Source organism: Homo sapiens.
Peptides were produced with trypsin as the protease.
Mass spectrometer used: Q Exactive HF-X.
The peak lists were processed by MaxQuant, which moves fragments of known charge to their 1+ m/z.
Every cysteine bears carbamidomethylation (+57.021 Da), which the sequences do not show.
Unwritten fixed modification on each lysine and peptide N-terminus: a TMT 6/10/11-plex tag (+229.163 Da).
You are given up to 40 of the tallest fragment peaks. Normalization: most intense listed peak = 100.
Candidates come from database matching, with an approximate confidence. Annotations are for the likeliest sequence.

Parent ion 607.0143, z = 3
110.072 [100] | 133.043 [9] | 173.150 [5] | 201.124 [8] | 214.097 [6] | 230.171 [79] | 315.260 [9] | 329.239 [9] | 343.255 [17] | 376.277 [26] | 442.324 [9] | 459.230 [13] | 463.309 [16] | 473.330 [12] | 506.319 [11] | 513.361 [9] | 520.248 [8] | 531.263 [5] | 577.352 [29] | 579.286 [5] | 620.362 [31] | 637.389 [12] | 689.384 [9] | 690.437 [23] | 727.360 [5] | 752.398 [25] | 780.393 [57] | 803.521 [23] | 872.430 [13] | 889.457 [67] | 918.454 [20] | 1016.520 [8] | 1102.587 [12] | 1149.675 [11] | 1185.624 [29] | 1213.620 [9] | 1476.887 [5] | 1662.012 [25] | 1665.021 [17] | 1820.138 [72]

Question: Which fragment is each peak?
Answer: 376.277 -> y(1) | 463.309 -> y(2) | 577.352 -> y(3) | 690.437 -> y(4) | 803.521 -> y(5) | 343.255 -> b(1) | 506.319 -> b(2) | 620.362 -> b(3) | 780.393 -> b(4) | 459.230 -> b(5)^2 | 1016.520 -> b(6) | 315.260 -> a(1) | 752.398 -> a(4) | 110.072 -> immonium H | 133.043 -> immonium C(cam) | 230.171 -> tag ion

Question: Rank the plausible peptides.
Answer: IYNCHVLLNSK, 99%

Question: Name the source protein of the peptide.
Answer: Deaminated glutathione amidase (NIT1, Q86X76), residues 142 to 152.

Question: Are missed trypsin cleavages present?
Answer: None present.

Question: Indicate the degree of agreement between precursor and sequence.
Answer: theoretical_mz=607.0149; error=-0.9 ppm.